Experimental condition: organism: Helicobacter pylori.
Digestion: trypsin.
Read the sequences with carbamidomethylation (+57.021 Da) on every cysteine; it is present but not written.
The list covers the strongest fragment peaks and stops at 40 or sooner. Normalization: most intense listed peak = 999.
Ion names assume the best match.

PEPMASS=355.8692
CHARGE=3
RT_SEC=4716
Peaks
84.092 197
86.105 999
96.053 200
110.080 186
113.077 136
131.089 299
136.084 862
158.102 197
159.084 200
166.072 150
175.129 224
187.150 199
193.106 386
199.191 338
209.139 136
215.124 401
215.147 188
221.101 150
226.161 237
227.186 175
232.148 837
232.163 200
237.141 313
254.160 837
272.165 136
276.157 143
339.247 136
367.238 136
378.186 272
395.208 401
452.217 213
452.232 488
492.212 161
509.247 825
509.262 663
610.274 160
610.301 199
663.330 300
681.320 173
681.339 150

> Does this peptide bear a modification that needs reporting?
Nope.

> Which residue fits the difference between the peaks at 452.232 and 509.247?
The match is glycine (G): gap 57.015, residue mass 57.021.

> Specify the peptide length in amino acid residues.
Residue count: 11.

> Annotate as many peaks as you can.
395.208 y3+ +YGR; 452.232 y4+ +G; 509.247 y5+ +G; 610.301 y6+ +T; 681.339 y7+ +A; 272.165 b3+ +GTL; 378.186 y3-NH3+; 663.330 y7-H2O+; 367.238 b4-H2O+

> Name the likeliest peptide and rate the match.
GTLLATGGYGR
Confidence: 99%

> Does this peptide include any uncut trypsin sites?
Zero.

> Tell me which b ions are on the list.
b3.